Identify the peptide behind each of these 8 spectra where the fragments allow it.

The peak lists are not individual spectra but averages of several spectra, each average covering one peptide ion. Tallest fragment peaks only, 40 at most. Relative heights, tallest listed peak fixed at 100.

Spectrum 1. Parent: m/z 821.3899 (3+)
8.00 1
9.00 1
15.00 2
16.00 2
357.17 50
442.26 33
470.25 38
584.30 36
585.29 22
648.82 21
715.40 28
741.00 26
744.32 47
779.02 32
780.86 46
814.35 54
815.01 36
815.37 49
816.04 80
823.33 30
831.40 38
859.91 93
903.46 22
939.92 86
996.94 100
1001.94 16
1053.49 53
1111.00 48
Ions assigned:
  715.40 y7
  903.46 y9
  648.82 y12^2
  780.86 y14^2
  831.40 y15^2
  859.91 y16^2
  939.92 y17^2
  996.94 y18^2
  1053.49 y19^2
  1111.00 y20^2
  741.00 y20^3
  357.17 b4
  470.25 b5
  584.30 b6
  744.32 b7
  1001.94 b19^2
  442.26 a5
  815.37 precursor-18^3
  585.29 b6 M+1
Peptide matches:
#1 AGLDLNC(cam)GTYTQQHGMAAIQQGK (almost certain)
Elemental formula: C102H164N32O35S2
Order not fixed by the main ion series: A1-L3, Y10-T11, Q12-H14, G15-M16, A17-I19, Q20-K23

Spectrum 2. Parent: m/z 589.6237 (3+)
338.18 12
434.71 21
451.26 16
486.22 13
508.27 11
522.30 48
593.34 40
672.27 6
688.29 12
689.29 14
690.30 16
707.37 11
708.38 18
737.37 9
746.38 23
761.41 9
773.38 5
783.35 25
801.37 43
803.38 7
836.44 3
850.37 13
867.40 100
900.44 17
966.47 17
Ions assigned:
  338.18 y2
  451.26 y3
  522.30 y4
  593.34 y5
  707.37 y6
  867.40 y7
  966.47 y8
  746.38 y13^2
  688.29 b7
  801.37 b8
  900.44 b9
  850.37 y7-17
  737.37 y13-18^2
  783.35 b8-18
  836.44 b9-64
  773.38 a8
Peptide matches:
#1 AGM(ox)PLDSLVC(cam)NAAIYR (almost certain)
Elemental formula: C75H123N21O24S2
Order not fixed by the main ion series: A1-M3, P4-S7, Y15-R16

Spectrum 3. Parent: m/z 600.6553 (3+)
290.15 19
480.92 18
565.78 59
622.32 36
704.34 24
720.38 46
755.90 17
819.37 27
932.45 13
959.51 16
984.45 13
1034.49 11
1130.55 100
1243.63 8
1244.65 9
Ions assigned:
  704.34 y5
  819.37 y6
  932.45 y7
  1130.55 y9
  565.78 y9^2
  1243.63 y10
  622.32 y10^2
  720.38 y12^2
  755.90 y13^2
  290.15 b3
  1244.65 y10 M+1
Peptide matches:
#1 AAFAPVLPTLDHC(cam)LFK (highly likely)
Elemental formula: C85H130N20O21S
Order not fixed by the main ion series: A1-F3, P5-V6, P8-T9, H12-K16

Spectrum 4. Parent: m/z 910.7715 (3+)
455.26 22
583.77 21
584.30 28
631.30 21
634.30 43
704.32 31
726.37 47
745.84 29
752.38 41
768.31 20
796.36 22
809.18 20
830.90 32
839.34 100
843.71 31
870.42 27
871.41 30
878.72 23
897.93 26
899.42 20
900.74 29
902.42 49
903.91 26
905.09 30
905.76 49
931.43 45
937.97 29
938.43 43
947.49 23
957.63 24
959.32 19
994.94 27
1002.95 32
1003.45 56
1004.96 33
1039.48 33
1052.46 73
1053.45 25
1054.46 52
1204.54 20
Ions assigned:
  768.31 y7
  839.34 y8
  938.43 y9
  1052.46 y10
  902.42 y18^2
  1002.95 y21^2
  455.26 b5
  584.30 b6
  726.37 b8
  870.42 b10
  704.32 y14-17^2
  796.36 y16-18^2
  905.09 precursor-17^3
  1003.45 y21^2 M+1
Peptide matches:
#1 ALAAQEAAGSGPPGQGTTINVADSSANM(ox)K (highly likely)
Elemental formula: C111H184N34O44S
Order not fixed by the main ion series: A1-Q5, G9-S10, P12-I19, D23-K29

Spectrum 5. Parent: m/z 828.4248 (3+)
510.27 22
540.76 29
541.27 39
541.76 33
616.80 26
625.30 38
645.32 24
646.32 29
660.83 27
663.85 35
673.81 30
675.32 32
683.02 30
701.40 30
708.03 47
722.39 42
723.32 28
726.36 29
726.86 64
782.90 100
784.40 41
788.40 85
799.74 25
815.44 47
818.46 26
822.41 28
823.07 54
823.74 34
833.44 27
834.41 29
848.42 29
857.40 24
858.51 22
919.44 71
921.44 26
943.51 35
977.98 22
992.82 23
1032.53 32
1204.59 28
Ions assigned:
  675.32 y6
  788.40 y7
  919.44 y8
  1032.53 y9
  540.76 b10^2
  726.36 b14^2
  782.90 b15^2
  848.42 b16^2
  834.41 b8-18
  660.83 b13-17^2
  822.41 precursor-18^3
Peptide matches:
#1 APVVYAHNDLLSGNLMLNDLEGK (about even)

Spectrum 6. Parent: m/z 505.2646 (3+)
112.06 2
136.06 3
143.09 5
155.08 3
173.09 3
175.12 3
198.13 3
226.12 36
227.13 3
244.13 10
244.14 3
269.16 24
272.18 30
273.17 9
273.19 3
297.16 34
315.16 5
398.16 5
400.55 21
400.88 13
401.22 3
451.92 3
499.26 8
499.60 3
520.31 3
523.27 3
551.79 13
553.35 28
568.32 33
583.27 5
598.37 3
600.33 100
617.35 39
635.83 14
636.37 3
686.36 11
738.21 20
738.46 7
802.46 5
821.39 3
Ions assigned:
  175.12 y1
  520.31 y4
  617.35 y5
  802.46 y7
  523.27 y9^2
  551.79 y10^2
  600.33 y11^2
  635.83 y12^2
  686.36 y13^2
  143.09 b2
  244.13 b3
  315.16 b4
  583.27 b7
  553.35 y5-64
  738.46 y7-64
  568.32 y11-64^2
  226.12 b3-18
  297.16 b4-18
  499.26 precursor-18^3
  499.60 precursor-17^3
  155.08 int PG
  398.16 int PGNE
  227.13 b3-18 M+1
Peptide matches:
#1 AATAPGNEGKPM(ox)VVR (almost certain)
Elemental formula: C63H108N20O21S
Order not fixed by the main ion series: G9-K10, M12-V14

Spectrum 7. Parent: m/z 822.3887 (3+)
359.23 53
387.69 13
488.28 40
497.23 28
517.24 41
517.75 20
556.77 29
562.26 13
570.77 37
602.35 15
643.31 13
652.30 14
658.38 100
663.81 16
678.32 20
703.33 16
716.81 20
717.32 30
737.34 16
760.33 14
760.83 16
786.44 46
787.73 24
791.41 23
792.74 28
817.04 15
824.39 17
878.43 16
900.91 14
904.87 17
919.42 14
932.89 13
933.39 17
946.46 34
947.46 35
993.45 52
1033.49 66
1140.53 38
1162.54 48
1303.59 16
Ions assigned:
  359.23 y3
  488.28 y4
  658.38 y6
  786.44 y7
  946.46 y8
  1033.49 y9
  1162.54 y10
  678.32 b7
  791.41 b8
  878.43 b9
  993.45 b10
  497.23 b10^2
  1140.53 b11
  570.77 b11^2
  1303.59 b12
  652.30 b12^2
  716.81 b13^2
  760.33 b14^2
  932.89 b17^2
  387.69 b8-17^2
  562.26 b11-17^2
  717.32 b13^2 M+1
  760.83 b14^2 M+1
  933.39 b17^2 M+1
  947.46 y8 M+1
Peptide matches:
#1 AVHQAGNLSDFYESC(cam)QGLELAR (almost certain)
Elemental formula: C105H161N31O36S
Order not fixed by the main ion series: A1-N7, L20-R22

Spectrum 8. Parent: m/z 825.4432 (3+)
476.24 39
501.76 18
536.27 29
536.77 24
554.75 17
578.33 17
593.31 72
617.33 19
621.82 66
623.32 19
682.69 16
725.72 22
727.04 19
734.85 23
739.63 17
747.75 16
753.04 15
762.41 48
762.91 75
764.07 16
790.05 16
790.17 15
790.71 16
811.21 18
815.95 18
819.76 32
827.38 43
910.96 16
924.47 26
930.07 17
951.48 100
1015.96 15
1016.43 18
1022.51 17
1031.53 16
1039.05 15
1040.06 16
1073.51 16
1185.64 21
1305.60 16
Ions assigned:
  951.48 y9
  476.24 y9^2
  1022.51 y10
  725.72 y21^3
  536.27 b5
  536.77 b10^2
  1185.64 b11
  593.31 b11^2
  621.82 b12^2
  762.41 b15^2
  910.96 y18-17^2
  819.76 precursor-17^3
  762.91 b15^2 M+1
Peptide matches:
#1 AIDVHTQAVHLGPIAPPESTVHGK (highly likely)
Elemental formula: C110H176N32O33
Order not fixed by the main ion series: A1-D3, V4-H5, T6-H10, P13-I14, P16-K24

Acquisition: Sample: Zea mays. Method used for fragmentation: CID.